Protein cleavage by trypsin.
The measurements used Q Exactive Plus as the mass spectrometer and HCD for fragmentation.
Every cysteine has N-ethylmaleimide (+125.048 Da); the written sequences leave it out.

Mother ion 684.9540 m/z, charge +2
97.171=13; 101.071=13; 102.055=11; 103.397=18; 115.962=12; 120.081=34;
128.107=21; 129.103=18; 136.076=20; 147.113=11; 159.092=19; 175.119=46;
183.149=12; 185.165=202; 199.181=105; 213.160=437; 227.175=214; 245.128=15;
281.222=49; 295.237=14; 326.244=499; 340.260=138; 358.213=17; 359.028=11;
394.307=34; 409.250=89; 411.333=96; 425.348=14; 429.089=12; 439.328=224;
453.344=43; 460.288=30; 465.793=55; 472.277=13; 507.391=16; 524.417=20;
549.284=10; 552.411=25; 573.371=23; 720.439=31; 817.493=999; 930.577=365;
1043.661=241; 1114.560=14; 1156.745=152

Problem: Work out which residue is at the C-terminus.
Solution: Arginine, i.e. R.

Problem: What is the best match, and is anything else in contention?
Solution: {"VLLILPFISVVR": "near certain, 99%"}

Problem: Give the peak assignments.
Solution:
mz,ion
175.119,y1
460.288,y4
573.371,y5
720.439,y6
817.493,y7
409.250,y7 2+
930.577,y8
465.793,y8 2+
1043.661,y9
1156.745,y10
213.160,b2
326.244,b3
439.328,b4
552.411,b5
185.165,a2
411.333,a4
524.417,a5
199.181,int. LL-CO
227.175,int. LL
245.128,int. PF
340.260,int. LLI
358.213,int. LPF
453.344,int. LLIL
120.081,imm(F)

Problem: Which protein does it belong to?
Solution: DNA polymerase theta (PolQ, O18475), residues 281 to 292.